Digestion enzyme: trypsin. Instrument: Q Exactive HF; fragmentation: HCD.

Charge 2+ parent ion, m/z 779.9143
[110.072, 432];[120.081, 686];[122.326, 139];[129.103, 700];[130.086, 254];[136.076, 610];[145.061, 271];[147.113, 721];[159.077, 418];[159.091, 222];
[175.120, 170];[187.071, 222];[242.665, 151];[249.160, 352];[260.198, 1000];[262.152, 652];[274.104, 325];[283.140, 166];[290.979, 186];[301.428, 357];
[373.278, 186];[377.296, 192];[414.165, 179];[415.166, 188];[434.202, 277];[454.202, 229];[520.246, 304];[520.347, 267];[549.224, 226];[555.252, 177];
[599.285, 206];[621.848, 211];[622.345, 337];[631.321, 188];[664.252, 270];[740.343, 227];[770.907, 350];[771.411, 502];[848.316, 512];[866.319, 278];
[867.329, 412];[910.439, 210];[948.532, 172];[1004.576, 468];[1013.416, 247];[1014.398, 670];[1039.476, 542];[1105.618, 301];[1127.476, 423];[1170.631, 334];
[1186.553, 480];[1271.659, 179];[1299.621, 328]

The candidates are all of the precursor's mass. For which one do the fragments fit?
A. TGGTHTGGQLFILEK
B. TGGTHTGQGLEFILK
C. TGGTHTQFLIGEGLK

Option B. Matching the b and y ions to the spectrum gives 8 for A, 16 for B and 9 for C.

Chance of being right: 99%
Matched peaks: 110.072 -> imm. H, 120.081 -> imm. F, 129.103 -> y1-H2O+, 130.086 -> y1-NH3+, 147.113 -> y1+, 159.077 -> b2+, 260.198 -> y2+, 373.278 -> y3+, 454.202 -> b5+, 520.246 -> b11++, 520.347 -> y4+, 555.252 -> b6+, 621.848 -> y11++, 740.343 -> b8+, 770.907 -> parent-H2O++, 771.411 -> parent-NH3++, 910.439 -> b10+, 1004.576 -> y9+, 1039.476 -> b11+, 1105.618 -> y10+, 1186.553 -> b12+, 1299.621 -> b13+